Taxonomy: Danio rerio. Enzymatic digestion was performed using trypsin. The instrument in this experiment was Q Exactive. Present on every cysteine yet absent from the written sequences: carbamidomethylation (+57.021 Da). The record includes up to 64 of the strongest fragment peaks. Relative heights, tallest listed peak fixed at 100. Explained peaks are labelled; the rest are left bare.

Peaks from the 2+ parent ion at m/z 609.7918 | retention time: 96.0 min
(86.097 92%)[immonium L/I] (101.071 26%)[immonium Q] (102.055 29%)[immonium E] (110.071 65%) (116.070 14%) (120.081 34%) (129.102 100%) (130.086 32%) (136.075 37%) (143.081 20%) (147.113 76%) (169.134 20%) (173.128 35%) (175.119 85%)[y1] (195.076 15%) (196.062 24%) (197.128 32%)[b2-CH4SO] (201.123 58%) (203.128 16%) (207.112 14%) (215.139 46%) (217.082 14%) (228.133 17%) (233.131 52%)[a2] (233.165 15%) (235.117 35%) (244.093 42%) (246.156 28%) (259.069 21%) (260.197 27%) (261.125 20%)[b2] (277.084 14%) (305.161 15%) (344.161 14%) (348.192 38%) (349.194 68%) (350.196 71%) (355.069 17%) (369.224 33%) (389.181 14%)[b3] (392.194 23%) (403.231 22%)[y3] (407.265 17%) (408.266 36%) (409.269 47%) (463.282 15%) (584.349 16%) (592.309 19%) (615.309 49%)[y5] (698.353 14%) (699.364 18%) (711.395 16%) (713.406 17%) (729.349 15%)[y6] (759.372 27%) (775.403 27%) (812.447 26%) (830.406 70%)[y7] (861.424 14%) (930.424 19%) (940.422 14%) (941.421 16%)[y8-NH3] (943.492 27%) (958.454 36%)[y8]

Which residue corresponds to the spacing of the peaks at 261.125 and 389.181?
The observed gap, 128.056, agrees with the residue mass of glutamine (Q), 128.059.

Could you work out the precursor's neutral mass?
The value is 1217.569 Da, the product of (m/z − 1.00728) and 2.

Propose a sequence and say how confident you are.
M(+15.99)LQTNPDVER (very high, 99%)

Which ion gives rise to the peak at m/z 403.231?
m/z 403.231 represents y3, namely the last 3 residues (VER), charge 1+.

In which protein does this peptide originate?
Microsomal glutathione S-transferase 1 (mgst1.2, B0R1E9), residues 59 to 68.

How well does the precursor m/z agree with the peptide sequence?
Compared with the calculated m/z (609.7928), the error amounts to -1.6 ppm.